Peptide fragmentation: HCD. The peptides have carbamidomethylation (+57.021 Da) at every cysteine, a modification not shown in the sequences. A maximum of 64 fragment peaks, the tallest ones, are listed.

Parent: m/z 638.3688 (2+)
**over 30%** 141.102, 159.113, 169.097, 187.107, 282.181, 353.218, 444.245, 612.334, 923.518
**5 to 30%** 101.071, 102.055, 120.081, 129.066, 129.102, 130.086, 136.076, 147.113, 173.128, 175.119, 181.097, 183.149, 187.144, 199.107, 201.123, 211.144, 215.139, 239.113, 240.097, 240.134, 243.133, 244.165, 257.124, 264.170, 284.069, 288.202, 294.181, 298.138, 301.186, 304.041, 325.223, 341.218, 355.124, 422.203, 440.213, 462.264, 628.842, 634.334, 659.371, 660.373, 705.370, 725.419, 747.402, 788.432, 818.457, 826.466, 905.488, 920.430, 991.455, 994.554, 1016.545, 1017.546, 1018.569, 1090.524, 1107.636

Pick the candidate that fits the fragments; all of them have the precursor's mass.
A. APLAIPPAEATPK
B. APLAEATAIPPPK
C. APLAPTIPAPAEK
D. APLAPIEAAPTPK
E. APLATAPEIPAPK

Option C: APLAPTIPAPAEK. Match counts for b and y ions: 9 for A, 10 for B, 12 for C, 10 for D and 9 for E.

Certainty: very high
Matched peaks:
* 102.055 = E immonium
* 129.102 = y1-H2O
* 130.086 = y1-NH3
* 141.102 = a2
* 147.113 = y1
* 169.097 = b2
* 181.097 = int(PT-H2O)
* 183.149 = int(PL-CO)
* 187.144 = int(TI-CO)
* 199.107 = int(PT)
* 211.144 = int(PL)
* 215.139 = int(TI)
* 240.134 = int(APA)
* 264.170 = b3-H2O
* 282.181 = b3
* 298.138 = int(PAE)
* 325.223 = a4
* 353.218 = b4
* 444.245 = y4
* 462.264 = y9++
* 612.334 = y6
* 725.419 = y7
* 826.466 = y8
* 923.518 = y9
* 994.554 = y10
* 1107.636 = y11